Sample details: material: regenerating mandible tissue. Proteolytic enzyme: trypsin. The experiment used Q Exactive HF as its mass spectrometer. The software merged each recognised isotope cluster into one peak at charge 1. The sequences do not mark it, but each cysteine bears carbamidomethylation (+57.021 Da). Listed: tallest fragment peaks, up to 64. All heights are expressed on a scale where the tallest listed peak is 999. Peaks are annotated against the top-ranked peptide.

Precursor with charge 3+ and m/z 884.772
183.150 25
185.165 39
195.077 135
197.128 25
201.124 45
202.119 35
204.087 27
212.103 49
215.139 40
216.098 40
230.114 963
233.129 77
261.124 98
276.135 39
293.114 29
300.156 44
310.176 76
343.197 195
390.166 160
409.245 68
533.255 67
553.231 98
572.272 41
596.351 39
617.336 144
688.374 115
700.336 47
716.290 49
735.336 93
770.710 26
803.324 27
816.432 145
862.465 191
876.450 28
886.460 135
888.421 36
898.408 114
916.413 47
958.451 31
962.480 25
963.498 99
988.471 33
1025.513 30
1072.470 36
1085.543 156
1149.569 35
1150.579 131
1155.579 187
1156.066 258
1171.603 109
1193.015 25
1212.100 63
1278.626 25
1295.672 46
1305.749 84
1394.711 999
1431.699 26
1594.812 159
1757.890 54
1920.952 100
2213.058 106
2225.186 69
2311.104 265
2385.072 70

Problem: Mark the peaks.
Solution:
SL internal: 201.124
a2+: 202.119
b2-H2O+: 212.103
b2+: 230.114
PY-CO internal: 233.129
PY internal: 261.124
YE internal: 293.114
y2+: 310.176
b3+: 343.197
PYE internal: 390.166
y3+: 409.245
PFCK internal: 533.255
PYEY internal: 553.231
PYEYY internal: 716.290
y18+++: 770.710
PYEYYS internal: 803.324
y7+: 862.465
y9+: 1150.579
y19++: 1212.100
y11+: 1394.711
y13+: 1594.812
y14+: 1757.890
y15+: 1920.952
y17+: 2213.058

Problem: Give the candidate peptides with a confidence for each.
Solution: TQLPYEYYSLPFCKPENIVYK
Confidence: very strong